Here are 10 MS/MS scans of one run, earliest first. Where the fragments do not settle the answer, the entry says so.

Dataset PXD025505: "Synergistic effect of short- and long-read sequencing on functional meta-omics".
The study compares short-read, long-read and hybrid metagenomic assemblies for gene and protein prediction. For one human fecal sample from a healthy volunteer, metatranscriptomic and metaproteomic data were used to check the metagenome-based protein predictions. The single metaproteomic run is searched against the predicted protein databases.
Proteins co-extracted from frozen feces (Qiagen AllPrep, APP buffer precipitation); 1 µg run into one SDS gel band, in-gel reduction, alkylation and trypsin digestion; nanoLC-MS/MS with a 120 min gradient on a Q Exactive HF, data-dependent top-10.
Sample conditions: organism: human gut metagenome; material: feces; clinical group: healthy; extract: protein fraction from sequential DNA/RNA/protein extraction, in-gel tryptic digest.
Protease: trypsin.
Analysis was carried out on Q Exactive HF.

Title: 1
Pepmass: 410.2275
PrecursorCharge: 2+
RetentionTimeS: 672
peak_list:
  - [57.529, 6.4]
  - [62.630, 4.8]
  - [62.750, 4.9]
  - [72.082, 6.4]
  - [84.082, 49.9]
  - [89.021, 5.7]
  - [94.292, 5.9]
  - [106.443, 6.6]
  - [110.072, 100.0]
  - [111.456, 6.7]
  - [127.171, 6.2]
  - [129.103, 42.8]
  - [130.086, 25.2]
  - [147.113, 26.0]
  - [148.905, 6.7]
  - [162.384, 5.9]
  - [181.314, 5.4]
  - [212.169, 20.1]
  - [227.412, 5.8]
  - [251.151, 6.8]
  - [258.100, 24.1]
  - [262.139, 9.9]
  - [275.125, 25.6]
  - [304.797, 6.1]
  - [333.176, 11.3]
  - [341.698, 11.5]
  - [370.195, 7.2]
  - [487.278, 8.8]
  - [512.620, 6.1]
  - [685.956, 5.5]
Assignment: HHLVADK
Estimated confidence: highly likely, 85%
Runners-up: anything else - less likely, 15%
Ion assignments: [(72.082, "immonium V"), (84.082, "immonium K-NH3"), (110.072, "immonium H"), (129.103, "y1-H2O"), (130.086, "y1-NH3"), (147.113, "y1"), (251.151, "int(HL)"), (262.139, "y2"), (275.125, "b2"), (333.176, "y3"), (341.698, "y6++"), (370.195, "b3-H2O"), (487.278, "b4")]

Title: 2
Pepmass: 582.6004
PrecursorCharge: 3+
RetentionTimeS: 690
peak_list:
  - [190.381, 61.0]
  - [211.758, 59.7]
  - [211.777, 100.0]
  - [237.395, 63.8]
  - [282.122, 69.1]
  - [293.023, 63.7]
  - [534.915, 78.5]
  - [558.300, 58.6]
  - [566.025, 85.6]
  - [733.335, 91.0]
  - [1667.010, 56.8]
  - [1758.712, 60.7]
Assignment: SGHSGYHHSHTTPQGR
Estimated confidence: about even, 60%
Runners-up: anything else - about even, 40%
Ion assignments: [(282.122, "b3"), (558.300, "y5")]

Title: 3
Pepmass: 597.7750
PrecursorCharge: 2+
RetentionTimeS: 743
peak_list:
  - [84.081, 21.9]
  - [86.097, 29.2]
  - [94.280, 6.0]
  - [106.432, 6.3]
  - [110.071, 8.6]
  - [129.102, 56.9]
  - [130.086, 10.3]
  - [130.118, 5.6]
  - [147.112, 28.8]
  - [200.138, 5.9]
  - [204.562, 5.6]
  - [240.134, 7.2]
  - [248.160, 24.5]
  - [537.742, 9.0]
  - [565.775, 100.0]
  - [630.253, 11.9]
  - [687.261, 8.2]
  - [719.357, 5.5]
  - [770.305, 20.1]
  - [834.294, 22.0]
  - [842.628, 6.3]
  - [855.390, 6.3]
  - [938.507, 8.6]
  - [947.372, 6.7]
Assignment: NREDDGM[Oxidation]ITK
Estimated confidence: highly likely, 95%
Ion assignments: [(84.081, "immonium K-NH3"), (86.097, "immonium L/I"), (129.102, "y1-H2O"), (130.086, "y1-NH3"), (147.112, "y1"), (248.160, "y2"), (565.775, "precursor-CH4SO++"), (630.253, "b5"), (687.261, "b6"), (770.305, "b7-CH4SO"), (834.294, "b7"), (947.372, "b8")]

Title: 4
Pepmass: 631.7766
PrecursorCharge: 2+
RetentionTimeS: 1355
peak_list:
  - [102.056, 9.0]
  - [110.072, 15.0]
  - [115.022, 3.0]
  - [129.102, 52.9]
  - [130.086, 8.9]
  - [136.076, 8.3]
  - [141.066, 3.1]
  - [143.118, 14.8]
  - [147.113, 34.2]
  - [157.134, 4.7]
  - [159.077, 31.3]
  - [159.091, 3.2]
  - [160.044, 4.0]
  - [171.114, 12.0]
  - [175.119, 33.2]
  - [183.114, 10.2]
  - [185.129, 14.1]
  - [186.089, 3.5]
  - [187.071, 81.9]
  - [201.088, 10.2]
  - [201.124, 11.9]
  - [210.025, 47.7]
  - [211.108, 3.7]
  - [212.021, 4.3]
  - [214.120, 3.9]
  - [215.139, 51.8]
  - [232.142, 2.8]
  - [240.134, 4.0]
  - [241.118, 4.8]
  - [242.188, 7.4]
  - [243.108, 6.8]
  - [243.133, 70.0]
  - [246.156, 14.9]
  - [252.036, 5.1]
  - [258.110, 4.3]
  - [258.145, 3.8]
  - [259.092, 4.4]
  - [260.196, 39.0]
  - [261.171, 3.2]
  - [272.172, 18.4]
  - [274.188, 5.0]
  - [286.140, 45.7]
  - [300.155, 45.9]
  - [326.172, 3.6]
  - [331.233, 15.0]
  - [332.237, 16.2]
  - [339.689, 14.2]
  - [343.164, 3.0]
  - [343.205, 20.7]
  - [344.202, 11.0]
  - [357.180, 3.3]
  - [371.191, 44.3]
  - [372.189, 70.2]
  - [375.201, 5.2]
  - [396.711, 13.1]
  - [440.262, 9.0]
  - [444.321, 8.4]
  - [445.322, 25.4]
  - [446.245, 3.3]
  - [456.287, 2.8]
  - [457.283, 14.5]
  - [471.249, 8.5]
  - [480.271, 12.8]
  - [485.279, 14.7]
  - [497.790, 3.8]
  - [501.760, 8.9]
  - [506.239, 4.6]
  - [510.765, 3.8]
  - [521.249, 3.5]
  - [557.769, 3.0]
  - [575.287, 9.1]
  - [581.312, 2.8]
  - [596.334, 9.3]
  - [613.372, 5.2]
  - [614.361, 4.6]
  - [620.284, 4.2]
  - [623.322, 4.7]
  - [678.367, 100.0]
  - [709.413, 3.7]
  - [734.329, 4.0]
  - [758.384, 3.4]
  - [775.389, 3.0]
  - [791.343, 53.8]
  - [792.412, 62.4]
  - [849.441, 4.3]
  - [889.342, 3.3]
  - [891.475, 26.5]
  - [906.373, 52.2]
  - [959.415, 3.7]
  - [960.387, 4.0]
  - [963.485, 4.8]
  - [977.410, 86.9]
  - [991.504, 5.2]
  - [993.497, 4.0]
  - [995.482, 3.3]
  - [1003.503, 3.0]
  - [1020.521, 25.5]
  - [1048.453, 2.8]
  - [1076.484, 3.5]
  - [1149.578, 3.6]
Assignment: EGVAGDSNAEEGK
Estimated confidence: about even, 40%
Runners-up: anything else - about even, 60%
Ion assignments: [(102.056, "a1"), (129.102, "y1-H2O"), (130.086, "y1-NH3"), (147.113, "y1"), (159.077, "a2"), (187.071, "b2"), (258.145, "a3"), (286.140, "b3"), (357.180, "b4"), (734.329, "y7"), (889.342, "y9-NH3"), (906.373, "y9"), (959.415, "y10-H2O"), (960.387, "y10-NH3"), (977.410, "y10"), (1076.484, "y11")]
Probable co-eluting peptide: LEEVNPTHAPR, 2+, precursor 631.83. Ions: y1 175.119, b2 243.133, y2 272.172, y5 581.312, y6 678.367, y7 792.412, y8 891.475, y9 1020.521

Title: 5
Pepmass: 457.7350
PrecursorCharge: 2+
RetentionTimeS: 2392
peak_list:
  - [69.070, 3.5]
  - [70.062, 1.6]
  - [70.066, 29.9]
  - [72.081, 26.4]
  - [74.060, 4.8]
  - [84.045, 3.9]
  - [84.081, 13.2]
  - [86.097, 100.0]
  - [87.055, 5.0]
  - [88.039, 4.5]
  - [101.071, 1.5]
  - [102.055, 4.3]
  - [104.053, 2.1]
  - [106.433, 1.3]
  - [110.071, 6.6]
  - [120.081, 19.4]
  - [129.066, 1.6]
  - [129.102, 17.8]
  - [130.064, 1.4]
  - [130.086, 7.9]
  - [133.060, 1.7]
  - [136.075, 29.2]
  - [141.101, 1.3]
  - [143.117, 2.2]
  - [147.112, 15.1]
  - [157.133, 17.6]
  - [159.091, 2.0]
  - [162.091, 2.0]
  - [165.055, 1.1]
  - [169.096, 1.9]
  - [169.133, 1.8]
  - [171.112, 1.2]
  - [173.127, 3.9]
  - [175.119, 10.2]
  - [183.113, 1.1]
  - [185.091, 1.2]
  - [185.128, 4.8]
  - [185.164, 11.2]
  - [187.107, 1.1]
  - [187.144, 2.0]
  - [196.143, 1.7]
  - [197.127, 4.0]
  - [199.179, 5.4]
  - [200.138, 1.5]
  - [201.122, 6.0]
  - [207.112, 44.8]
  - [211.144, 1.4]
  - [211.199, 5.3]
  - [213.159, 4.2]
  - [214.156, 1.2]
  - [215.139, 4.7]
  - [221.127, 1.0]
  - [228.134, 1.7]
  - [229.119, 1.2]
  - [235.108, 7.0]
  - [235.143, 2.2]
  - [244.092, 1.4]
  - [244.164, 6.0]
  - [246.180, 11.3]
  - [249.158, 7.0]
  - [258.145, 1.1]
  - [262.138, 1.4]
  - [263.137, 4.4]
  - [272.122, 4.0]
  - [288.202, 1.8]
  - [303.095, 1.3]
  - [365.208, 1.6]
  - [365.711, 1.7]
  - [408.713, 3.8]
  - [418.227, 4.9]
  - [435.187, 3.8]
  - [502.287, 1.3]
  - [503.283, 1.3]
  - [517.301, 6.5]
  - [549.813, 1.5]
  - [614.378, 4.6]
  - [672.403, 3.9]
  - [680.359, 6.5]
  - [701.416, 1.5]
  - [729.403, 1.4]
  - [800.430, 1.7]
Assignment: SFYVGDVK
Estimated confidence: more likely than not, 75%
Runners-up: anything else - less likely, 25%
Ion assignments: [(72.081, "immonium V"), (84.081, "immonium K-NH3"), (88.039, "immonium D"), (120.081, "immonium F"), (129.102, "y1-H2O"), (130.086, "y1-NH3"), (136.075, "immonium Y"), (147.112, "y1"), (207.112, "a2"), (235.108, "b2"), (246.180, "y2"), (272.122, "int(VGD)"), (418.227, "y4"), (435.187, "int(YVGD)"), (517.301, "y5"), (680.359, "y6")]

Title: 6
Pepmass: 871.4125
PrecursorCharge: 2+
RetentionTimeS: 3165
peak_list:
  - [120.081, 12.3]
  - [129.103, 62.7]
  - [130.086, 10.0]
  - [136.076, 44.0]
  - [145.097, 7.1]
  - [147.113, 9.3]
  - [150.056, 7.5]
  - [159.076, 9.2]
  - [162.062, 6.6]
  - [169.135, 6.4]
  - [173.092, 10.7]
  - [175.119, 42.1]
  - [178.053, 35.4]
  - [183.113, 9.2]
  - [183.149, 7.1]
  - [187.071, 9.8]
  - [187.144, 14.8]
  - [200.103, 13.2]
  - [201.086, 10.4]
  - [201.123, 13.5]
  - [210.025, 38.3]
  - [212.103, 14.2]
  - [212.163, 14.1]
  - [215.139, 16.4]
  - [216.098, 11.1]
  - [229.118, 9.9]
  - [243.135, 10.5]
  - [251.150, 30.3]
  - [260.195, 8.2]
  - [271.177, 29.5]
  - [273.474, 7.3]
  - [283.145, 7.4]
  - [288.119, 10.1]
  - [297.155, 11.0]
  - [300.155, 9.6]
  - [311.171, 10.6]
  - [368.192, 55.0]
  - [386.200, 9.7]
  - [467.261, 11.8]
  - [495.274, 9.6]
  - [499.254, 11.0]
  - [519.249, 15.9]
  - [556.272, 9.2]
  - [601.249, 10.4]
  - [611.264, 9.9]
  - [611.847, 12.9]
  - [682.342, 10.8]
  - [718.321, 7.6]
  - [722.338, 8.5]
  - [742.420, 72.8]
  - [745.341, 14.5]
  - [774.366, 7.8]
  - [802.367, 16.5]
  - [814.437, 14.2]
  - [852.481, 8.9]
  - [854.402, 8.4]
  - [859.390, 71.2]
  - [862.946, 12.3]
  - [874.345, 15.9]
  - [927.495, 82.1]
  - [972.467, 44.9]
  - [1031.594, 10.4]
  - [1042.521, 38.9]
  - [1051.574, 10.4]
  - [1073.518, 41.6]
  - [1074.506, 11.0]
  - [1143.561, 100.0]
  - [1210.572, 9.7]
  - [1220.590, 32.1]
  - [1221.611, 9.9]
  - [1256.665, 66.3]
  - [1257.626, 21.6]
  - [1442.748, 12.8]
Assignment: ATGEYFTLGGPEGNSNK
Estimated confidence: highly likely, 90%
Ion assignments: [(120.081, "immonium F"), (129.103, "y1-H2O"), (130.086, "y1-NH3"), (136.076, "immonium Y"), (145.097, "a2"), (147.113, "y1"), (173.092, "b2"), (212.103, "b3-H2O"), (288.119, "int(TGE)"), (519.249, "y5"), (745.341, "y7"), (802.367, "y8"), (859.390, "y9"), (972.467, "y10"), (1073.518, "y11"), (1220.590, "y12")]

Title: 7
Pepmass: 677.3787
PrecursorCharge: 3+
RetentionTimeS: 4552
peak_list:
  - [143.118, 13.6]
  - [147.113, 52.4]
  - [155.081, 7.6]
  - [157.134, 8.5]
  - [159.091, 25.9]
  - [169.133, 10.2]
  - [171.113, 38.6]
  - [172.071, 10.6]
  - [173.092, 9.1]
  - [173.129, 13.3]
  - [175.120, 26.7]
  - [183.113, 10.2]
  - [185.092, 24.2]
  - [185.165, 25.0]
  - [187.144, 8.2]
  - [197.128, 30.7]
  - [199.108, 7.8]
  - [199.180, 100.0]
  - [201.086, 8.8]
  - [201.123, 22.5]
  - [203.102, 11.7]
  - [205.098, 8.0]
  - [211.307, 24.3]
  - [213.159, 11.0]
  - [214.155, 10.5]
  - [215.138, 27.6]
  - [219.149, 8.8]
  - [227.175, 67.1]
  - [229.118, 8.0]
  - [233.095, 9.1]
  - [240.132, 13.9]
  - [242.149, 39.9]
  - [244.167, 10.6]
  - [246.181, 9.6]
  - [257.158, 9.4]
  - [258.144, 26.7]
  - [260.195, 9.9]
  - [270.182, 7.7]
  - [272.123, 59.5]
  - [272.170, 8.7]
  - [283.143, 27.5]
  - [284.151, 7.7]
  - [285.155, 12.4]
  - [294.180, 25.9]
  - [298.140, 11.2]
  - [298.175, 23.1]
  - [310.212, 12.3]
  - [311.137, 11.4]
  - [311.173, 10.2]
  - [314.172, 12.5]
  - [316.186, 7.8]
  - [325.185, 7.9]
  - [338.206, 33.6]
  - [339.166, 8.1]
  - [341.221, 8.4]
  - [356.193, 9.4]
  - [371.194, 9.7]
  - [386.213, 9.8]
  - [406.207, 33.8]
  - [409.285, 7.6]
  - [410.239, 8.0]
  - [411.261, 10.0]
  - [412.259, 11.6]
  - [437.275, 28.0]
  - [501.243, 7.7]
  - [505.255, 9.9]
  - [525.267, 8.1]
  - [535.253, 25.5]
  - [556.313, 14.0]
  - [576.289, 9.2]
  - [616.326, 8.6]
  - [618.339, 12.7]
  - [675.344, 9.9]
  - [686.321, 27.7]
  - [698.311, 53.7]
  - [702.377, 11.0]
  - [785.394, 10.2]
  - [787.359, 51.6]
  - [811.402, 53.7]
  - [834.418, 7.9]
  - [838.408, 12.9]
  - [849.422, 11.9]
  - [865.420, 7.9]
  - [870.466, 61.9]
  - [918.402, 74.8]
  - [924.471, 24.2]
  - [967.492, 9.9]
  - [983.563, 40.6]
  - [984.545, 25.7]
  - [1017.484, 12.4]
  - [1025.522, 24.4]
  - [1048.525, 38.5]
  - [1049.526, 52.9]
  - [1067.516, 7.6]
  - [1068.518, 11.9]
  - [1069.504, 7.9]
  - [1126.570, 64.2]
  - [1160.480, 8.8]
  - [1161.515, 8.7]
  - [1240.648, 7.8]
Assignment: not identified

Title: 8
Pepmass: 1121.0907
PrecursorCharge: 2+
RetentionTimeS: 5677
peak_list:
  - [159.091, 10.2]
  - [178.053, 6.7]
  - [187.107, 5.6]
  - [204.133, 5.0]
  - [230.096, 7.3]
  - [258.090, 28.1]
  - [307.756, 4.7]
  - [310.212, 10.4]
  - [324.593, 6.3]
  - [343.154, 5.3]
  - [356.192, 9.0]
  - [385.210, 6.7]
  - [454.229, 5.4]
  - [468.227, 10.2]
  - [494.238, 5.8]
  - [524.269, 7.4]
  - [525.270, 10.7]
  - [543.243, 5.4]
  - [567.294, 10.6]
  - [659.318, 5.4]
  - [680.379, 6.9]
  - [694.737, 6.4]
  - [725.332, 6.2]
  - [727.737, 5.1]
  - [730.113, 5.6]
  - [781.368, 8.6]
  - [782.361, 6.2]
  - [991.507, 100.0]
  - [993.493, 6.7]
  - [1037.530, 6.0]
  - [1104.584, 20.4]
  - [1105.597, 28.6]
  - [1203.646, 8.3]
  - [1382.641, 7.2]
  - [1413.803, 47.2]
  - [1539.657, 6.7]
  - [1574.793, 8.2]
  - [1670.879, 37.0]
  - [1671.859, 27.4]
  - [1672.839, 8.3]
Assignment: unassigned

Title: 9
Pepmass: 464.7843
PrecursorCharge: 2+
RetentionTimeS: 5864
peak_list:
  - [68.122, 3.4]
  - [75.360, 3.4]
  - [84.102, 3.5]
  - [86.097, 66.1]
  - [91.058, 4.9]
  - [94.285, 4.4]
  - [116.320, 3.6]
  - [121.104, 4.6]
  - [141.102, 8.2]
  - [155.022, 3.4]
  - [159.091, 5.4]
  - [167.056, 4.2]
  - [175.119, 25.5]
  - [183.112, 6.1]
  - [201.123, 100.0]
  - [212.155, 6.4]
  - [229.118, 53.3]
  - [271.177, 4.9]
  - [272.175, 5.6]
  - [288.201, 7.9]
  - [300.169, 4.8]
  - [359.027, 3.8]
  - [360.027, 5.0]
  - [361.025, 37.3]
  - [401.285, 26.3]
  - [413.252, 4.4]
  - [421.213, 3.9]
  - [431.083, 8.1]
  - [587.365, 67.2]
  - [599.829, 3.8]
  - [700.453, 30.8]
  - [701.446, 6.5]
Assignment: not identified

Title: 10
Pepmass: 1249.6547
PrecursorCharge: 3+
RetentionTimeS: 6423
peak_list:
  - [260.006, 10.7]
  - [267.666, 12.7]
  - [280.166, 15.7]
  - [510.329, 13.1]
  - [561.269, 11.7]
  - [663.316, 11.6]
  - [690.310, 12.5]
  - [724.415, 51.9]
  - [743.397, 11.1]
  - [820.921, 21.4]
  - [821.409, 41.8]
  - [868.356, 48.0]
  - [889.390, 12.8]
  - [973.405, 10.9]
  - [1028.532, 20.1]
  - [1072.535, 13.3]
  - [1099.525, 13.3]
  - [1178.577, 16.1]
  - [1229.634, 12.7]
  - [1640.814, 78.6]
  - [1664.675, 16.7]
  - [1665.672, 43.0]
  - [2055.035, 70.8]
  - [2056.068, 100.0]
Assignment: not identified